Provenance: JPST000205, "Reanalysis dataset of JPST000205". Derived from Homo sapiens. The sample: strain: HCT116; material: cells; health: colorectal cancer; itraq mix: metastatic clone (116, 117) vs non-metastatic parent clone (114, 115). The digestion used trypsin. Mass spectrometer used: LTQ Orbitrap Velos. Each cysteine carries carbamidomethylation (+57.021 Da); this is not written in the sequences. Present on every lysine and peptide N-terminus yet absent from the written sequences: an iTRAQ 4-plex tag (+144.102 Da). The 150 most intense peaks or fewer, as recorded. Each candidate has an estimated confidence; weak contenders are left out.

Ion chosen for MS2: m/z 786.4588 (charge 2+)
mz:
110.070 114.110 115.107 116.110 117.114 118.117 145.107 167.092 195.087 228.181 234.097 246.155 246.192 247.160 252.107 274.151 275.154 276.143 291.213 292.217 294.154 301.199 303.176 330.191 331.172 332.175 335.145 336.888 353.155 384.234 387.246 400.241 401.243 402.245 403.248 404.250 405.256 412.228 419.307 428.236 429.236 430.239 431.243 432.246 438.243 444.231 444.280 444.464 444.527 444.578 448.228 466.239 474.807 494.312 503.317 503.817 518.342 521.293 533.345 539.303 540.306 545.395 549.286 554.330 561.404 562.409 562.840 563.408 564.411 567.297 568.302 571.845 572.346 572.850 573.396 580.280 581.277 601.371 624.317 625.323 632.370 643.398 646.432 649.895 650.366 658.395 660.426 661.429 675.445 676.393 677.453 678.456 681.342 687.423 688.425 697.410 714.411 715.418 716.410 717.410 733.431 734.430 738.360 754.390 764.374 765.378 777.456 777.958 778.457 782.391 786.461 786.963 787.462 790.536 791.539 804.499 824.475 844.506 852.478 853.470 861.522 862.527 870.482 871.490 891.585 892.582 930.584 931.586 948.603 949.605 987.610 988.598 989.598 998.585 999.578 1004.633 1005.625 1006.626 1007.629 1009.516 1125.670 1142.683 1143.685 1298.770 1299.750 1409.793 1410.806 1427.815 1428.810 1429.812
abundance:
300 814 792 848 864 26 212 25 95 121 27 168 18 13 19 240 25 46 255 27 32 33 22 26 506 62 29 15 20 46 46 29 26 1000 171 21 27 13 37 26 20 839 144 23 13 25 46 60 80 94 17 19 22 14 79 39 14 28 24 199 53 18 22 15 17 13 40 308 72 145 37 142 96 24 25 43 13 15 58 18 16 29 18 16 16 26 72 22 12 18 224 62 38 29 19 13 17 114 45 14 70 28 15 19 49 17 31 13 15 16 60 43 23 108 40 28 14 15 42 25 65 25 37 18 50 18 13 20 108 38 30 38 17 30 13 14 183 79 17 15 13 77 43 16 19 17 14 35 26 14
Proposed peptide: EGVHGGTLNKK
Confidence: 99%
Close rivals: none
Modified residues: only the fixed ones; Calculated monoisotopic mass: 1570.9157 Da; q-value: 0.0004; Protein match: Isoform IIb of Profilin-2 (PFN2, P35080-2); Location: 117-127; Neutral mass: 1570.903 Da; Order not shown by the fragments: none
Labelled peaks: 110.070 -> imm(H); 114.110 -> reporter ion; 115.107 -> reporter ion; 116.110 -> reporter ion; 117.114 -> reporter ion; 118.117 -> reporter ion M+1; 145.107 -> cleaved tag; 167.092 -> int(HG-CO); 195.087 -> int(HG); 246.155 -> a1; 247.160 -> a1 M+1; 252.107 -> int(HGG); 274.151 -> b1; 275.154 -> b1 M+1; 291.213 -> y1; 292.217 -> y1 M+1; 294.154 -> int(GVH); 303.176 -> a2; 331.172 -> b2; 332.175 -> b2 M+1; 353.155 -> int(HGGT); 387.246 -> int(NK); 402.245 -> a3; 403.248 -> a3 M+1; 404.250 -> a3 M+2; 412.228 -> b3-H2O; 430.239 -> b3; 431.243 -> b3 M+1; 432.246 -> b3 M+2; 474.807 -> y6(2+); 494.312 -> y7-H2O(2+); 503.317 -> y7(2+); 503.817 -> y7(2+) M+1; 539.303 -> a4; 540.306 -> a4 M+1; 545.395 -> y2-H2O; 549.286 -> b4-H2O; 562.840 -> y8-H2O(2+); 563.408 -> y2; 564.411 -> y2 M+1; 567.297 -> b4; 568.302 -> b4 M+1; 571.845 -> y8(2+); 572.346 -> y8(2+) M+1; 572.850 -> y8(2+) M+2; 601.371 -> int(TLNK); 624.317 -> b5; 625.323 -> b5 M+1; 649.895 -> y10(2+); 660.426 -> y3-NH3; 661.429 -> y3-NH3 M+1; 677.453 -> y3; 678.456 -> y3 M+1; 681.342 -> b6; 754.390 -> a7; 764.374 -> b7-H2O; 765.378 -> b7-H2O M+1; 777.456 -> precursor-H2O(2+); 777.958 -> precursor-H2O(2+) M+1; 778.457 -> precursor-H2O(2+) M+2; 782.391 -> b7; 786.461 -> precursor(2+); 786.963 -> precursor(2+) M+1; 787.462 -> precursor(2+) M+2; 790.536 -> y4; 791.539 -> y4 M+1; 891.585 -> y5; 892.582 -> y5 M+1; 931.586 -> y6-NH3; 948.603 -> y6; 949.605 -> y6 M+1; 987.610 -> y7-H2O; 988.598 -> y7-NH3; 989.598 -> y7-NH3 M+1; 1005.625 -> y7; 1006.626 -> y7 M+1; 1007.629 -> y7 M+2; 1009.516 -> b9; 1142.683 -> y8; 1143.685 -> y8 M+1; 1298.770 -> y10